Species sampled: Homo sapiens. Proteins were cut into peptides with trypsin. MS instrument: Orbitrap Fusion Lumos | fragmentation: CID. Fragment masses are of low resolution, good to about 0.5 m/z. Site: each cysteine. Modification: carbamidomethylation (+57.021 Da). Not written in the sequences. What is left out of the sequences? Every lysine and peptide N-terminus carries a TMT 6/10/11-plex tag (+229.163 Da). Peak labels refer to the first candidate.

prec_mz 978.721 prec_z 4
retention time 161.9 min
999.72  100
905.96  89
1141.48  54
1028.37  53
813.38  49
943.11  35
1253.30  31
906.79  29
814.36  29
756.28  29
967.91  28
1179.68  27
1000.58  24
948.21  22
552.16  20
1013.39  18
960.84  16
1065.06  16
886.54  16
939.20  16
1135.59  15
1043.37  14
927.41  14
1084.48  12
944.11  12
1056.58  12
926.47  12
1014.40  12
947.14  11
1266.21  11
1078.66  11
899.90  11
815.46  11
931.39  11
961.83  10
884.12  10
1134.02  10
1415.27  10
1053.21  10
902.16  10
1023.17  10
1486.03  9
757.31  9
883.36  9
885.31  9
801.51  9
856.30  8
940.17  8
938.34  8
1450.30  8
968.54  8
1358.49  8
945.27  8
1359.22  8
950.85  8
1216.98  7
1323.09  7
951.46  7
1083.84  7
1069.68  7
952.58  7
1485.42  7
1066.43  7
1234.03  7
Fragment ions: 552.16 y4 | 756.28 y6 +GF | 813.38 y7 +G | 926.47 y8 +I | 1013.39 y9 +S | 1084.48 y10 +A | 886.54 b14 2+ | 943.11 b15 2+ +L | 999.72 b16 2+ +I | 1043.37 b17 2+ +S | 1078.66 b18 2+ +A | 1135.59 b19 2+ +N | 1323.09 b22 2+ +MEN | 1358.49 b23 2+ +A | 1450.30 b25 2+ +LA | 1066.43 y10-H2O | 1069.68 b18-H2O 2+ | 757.31 y6 13C | 814.36 y7 13C
Peptide: GVTEHYGINIDDIDLISANMENALASIGGFCCGR [90%]
Chemical formula: C163[13C]4H264N45[15N]O56S3
Monoisotopic mass: 3910.8491 Da
Share of listed intensity explained: 36%
Bond coverage: 14 of 33
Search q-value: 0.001
From protein: Serine palmitoyltransferase 1 (SPTLC1, O15269)
Protein positions: 288-321
Organism: Homo sapiens
Neutral mass: 3910.855 Da
Order taken from the database: G1-D14, M20-N22, G29-F30, C31-R34